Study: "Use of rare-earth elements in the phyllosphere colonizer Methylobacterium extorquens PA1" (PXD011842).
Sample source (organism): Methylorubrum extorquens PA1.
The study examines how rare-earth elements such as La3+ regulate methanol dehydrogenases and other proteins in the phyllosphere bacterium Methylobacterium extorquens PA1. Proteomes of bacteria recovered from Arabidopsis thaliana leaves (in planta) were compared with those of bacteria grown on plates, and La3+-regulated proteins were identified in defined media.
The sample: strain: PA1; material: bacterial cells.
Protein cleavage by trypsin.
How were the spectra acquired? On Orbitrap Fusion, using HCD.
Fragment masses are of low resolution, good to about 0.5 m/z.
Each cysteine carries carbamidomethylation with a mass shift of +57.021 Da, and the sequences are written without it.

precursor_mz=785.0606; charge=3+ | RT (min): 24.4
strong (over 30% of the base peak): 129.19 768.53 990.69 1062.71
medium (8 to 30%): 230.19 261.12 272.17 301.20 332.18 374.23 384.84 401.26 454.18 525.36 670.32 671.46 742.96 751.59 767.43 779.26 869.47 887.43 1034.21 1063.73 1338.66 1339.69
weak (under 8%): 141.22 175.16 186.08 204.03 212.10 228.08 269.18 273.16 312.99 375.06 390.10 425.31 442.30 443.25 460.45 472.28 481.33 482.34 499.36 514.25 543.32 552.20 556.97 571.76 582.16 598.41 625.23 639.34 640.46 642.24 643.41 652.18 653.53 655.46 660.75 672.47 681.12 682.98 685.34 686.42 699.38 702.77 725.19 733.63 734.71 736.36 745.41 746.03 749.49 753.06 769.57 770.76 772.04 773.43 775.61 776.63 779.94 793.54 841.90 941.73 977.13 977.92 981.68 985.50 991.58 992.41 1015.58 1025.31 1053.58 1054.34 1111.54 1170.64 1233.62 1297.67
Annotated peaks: 175.16 y1 | 230.19 b2 | 269.18 b3-H2O | 272.17 y5++ | 374.23 b4 | 375.06 b4 isotope | 384.84 y7++ | 401.26 y3 | 454.18 b5-NH3 or y4-H2O | 472.28 y4 | 525.36 y5-H2O | 543.32 y5 | 556.97 b11++ | 670.32 y13++ | 671.46 y6 or b7 | 685.34 b14++ | 742.96 b15++ | 751.59 y22+++ | 768.53 y7 | 769.57 y7 isotope | 779.26 precursor-H2O+++ | 793.54 b16++ | 869.47 y8 | 887.43 b9 | 977.13 b20++ | 990.69 y19++ | 1015.58 b10 | 1034.21 y20++ | 1062.71 y21++ | 1170.64 y11 | 1338.66 y13 | 1339.69 y13 isotope
Hits:
- TKGSPSITDKPAGEDTPQAAPER	99%
Calculated mass: 2352.1557 Da
Precursor mass error: +1.8 ppm
Order not fixed by the main ion series: P5-D9, G13-E14, P17-Q18, P21-E22